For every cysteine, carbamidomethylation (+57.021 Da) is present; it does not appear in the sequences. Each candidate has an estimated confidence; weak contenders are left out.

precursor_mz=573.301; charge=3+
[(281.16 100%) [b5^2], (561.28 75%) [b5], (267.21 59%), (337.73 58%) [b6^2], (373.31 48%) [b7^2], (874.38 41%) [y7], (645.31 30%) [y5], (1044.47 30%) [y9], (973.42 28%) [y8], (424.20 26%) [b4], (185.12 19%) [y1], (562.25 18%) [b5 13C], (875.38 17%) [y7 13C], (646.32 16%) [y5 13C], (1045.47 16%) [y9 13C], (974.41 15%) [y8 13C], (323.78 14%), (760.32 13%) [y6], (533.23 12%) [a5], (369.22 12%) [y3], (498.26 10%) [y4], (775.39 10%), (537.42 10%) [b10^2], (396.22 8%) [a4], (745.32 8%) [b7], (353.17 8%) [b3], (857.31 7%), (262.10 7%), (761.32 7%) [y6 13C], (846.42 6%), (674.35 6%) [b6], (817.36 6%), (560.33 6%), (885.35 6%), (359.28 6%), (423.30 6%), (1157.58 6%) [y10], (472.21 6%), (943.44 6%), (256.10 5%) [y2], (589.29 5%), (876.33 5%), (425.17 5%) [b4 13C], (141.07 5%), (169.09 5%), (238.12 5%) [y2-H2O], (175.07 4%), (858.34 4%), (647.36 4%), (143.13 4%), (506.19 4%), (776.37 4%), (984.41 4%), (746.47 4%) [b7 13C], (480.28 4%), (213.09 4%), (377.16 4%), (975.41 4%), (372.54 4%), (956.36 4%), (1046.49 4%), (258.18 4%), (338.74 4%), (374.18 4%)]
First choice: R[Label:13C(6)15N(4)]GEAHLAVNDFELAR[Label:13C(6)15N(4)]
Confidence: firm
Molecular formula: C61[13C]12H116N16[15N]8O23
Calculated monoisotopic mass: 1716.8811 Da
Bond coverage: 12 of 14
Taxon: Homo sapiens
Observed mass: 1716.881 Da

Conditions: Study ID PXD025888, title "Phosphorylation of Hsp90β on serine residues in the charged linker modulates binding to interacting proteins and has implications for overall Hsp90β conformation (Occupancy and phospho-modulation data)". organism=Homo sapiens. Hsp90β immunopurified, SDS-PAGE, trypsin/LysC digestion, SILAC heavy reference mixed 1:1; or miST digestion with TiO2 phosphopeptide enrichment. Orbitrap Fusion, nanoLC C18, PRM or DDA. The instrument was Orbitrap Fusion. Expect fragment mass errors of up to 0.5 m/z.